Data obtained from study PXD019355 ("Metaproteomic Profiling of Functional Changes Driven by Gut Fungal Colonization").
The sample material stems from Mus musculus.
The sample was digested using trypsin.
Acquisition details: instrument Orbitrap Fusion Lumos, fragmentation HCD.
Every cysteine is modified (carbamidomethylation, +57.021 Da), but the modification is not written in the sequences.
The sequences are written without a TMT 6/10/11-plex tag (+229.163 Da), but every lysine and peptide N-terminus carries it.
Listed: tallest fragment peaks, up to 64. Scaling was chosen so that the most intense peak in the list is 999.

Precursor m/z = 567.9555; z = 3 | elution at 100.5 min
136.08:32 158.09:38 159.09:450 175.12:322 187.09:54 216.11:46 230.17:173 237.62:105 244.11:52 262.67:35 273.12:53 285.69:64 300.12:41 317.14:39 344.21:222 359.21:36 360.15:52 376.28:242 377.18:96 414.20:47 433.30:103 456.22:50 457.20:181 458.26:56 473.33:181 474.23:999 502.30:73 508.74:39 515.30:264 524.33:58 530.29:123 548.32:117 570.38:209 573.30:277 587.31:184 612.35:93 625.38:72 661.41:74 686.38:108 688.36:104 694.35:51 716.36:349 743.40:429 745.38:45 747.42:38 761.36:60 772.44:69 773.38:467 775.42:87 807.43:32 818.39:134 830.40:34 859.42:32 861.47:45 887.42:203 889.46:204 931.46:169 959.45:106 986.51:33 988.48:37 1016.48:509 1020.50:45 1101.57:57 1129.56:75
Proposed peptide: NWGEGWGLVPSDR, almost certain, 99%
Precursor error: -1.6 ppm
Backbone bonds with an ion: 11 of 12
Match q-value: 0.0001
Precursor neutral mass: 1700.845 Da
Order taken from the database: S11-D12
Peak labels: y1-NH3 (158.09); imm. W (159.09); y1 (175.12); int(WG-CO) (216.11); tag ion (230.17); y4++ (237.62); int(WG) (244.11); y2-NH3 (273.12); int(PSD) (300.12); b1 (344.21); y3-NH3 (360.15); y3 (377.18); y4-H2O (456.22); y4-NH3 (457.20); y4 (474.23); a2 (502.30); b2 (530.29); y5 (573.30); b3 (587.31); y6 (686.38); a4 (688.36); b4 (716.36); y7 (743.40); a5 (745.38); b5 (773.38); a6 (931.46); b6 (959.45); y9 (986.51); a7 (988.48); b7 (1016.48); a8 (1101.57); b8 (1129.56)